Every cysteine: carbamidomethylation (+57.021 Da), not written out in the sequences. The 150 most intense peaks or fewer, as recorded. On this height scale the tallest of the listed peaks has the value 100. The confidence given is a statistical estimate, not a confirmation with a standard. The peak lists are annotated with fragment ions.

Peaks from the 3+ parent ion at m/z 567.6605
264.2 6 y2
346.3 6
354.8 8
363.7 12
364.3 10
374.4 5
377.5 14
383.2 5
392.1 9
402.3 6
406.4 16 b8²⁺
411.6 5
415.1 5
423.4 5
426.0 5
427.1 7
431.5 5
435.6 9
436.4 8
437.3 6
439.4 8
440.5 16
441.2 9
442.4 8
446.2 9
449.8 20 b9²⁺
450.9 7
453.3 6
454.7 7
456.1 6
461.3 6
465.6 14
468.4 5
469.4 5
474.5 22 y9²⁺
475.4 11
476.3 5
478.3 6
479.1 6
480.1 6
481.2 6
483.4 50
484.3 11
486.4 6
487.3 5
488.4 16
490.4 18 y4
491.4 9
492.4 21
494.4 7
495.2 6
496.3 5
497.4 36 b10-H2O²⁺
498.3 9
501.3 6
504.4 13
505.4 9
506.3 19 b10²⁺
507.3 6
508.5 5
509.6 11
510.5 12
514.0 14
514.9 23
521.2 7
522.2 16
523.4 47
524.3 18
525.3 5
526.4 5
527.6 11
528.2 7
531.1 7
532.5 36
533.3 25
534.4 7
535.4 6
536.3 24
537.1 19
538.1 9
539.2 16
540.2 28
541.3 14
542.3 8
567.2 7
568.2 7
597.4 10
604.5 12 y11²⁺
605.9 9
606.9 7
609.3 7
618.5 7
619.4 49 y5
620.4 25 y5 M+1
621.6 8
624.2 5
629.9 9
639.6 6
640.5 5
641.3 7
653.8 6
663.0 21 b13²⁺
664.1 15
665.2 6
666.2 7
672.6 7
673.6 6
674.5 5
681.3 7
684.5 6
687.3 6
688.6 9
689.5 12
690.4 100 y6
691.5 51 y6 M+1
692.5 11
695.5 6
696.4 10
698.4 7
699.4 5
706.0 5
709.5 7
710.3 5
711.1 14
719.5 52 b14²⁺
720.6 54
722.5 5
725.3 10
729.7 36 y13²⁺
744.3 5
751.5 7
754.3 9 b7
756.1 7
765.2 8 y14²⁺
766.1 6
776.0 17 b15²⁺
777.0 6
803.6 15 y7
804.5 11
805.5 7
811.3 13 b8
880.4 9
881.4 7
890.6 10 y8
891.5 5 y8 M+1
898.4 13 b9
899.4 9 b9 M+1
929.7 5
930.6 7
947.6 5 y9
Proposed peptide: DGALHM[+15.9949]IGSLAEILLK[+4.0251] [confident, 99%]
Monoisotopic mass: 1699.9480 Da | Error: +6.8 ppm | Explained intensity: 32% | Protein match: Importin-7 (IPO7, O95373) | Organism: Homo sapiens | Neutral mass: 1699.960 Da

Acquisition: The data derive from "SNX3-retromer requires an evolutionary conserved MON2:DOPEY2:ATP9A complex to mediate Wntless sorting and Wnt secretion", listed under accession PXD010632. Organism of origin: Homo sapiens. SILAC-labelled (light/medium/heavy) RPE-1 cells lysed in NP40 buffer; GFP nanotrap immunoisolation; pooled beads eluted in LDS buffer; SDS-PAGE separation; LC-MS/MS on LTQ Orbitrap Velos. Recorded for this sample: strain: RPE-1; material: cell lysate; extract: GFP nanotrap immunoprecipitation; silac channels: GFP (light), GFP-SNX3 (medium), GFP-SNX12 (heavy). Enzyme used for proteolysis: trypsin. The mass spectrometer used was LTQ Orbitrap Velos, with CID as the fragmentation method. Expect fragment mass errors of up to 0.5 m/z.